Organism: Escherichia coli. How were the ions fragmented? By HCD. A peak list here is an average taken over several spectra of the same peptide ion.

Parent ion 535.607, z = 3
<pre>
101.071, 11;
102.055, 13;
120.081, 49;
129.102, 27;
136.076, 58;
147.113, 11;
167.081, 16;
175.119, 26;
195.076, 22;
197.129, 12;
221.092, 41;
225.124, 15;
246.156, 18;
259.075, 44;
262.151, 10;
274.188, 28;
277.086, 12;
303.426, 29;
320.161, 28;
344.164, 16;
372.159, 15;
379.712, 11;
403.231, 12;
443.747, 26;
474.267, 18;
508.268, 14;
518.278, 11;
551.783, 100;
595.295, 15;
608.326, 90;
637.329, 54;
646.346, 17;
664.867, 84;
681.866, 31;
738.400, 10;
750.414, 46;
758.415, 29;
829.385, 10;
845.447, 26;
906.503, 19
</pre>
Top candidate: EM(ox)IISEVRNNEVR
Assignment confidence: very strong, 99%
Modifications: oxidation on M2
Calculated monoisotopic mass: 1603.7988 Da
Share of listed intensity explained: 41%
Backbone bonds with an ion: 8 of 12
Ion assignments:
y9^2+	551.783
y10^2+	608.326
y11^2+	664.867
b2-H2O	259.075
y2	274.188
y1	175.119
y7^2+	443.747
b3-H2O	372.159
y8^2+	508.268
a1	102.055
y3	403.231
b2	277.086